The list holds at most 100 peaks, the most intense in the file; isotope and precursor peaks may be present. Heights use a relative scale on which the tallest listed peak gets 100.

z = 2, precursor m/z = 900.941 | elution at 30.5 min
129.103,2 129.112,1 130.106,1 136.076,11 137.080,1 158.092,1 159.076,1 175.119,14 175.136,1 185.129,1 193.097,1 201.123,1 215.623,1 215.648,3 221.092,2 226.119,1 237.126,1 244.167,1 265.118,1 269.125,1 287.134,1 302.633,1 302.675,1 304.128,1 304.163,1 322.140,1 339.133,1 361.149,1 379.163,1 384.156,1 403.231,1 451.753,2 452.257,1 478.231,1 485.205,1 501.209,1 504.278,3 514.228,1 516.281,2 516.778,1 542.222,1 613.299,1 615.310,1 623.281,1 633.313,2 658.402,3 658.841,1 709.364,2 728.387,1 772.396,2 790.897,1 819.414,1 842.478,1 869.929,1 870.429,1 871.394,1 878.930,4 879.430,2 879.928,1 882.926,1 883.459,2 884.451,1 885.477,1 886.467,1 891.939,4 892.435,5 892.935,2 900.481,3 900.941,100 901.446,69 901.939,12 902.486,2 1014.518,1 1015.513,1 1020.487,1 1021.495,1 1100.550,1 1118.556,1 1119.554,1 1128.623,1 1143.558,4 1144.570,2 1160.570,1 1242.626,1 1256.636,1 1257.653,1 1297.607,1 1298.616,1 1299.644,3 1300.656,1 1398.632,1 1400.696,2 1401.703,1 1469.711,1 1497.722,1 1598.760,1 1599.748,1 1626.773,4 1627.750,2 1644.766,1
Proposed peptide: YGYTGVEEIRETVER 99%
PTMs: none; Bonds covered: 13 of 14; Protein match: Lysosomal alpha glucosidase (EmuJ_000141000, A0A077RD32); Location: 335-349; Protein's organism: Echinococcus multilocularis; Precursor neutral mass: 1799.867 Da
Labelled peaks:
900.94  precursor++
901.45  precursor++ iso1
175.12  y1+
136.08  Y immonium
892.44  precursor-H2O++ iso1
891.94  precursor-H2O++
1626.77  b14+
1143.56  y9-NH3+
504.28  y4+
1299.64  y11-NH3+
221.09  b2+
516.28  y8++
892.94  precursor-H2O++ iso2
772.40  y6-NH3+
451.75  y7++
1400.70  y12-NH3+
633.31  y5+
1144.57  y9-NH3+ iso1
709.36  y12++
1014.52  y8-NH3+
384.16  b3+
1598.76  a14+
885.48  y7-NH3+
658.84  y11++
1300.66  y11-NH3+ iso1
158.09  y1-NH3+
322.14  internal-GYT
1242.63  y10-NH3+
1297.61  b11+
193.10  a2+
304.16  y2+
790.90  y13++
516.78  y8++ iso1
615.31  y5-H2O+
1401.70  y12-NH3+ iso1
485.21  b4+
201.12  internal-TV
304.13  internal-GYT-H2O
542.22  b5+
379.16  internal-GYTG
623.28  b6-H2O+
452.26  y7++ iso1
1398.63  b12+
137.08  Y immonium iso1
819.41  y14++
1015.51  y8-NH3+ iso1
159.08  internal-TG
237.13  internal-YT-CO
265.12  internal-YT
287.13  y2-NH3+
1497.72  b13+
1160.57  y9+
129.11  R immonium
403.23  y3+
1298.62  b11+ iso1
514.23  a5+

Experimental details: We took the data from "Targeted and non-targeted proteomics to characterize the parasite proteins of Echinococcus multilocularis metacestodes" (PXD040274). The sample analysed here came from Echinococcus multilocularis. Conditions of this sample: material: metacestode vesicle tissue; method: nanoLC C18, Q Exactive, data-dependent label-free. The peptides come from proteins digested with trypsin. MS/MS fragmentation: HCD.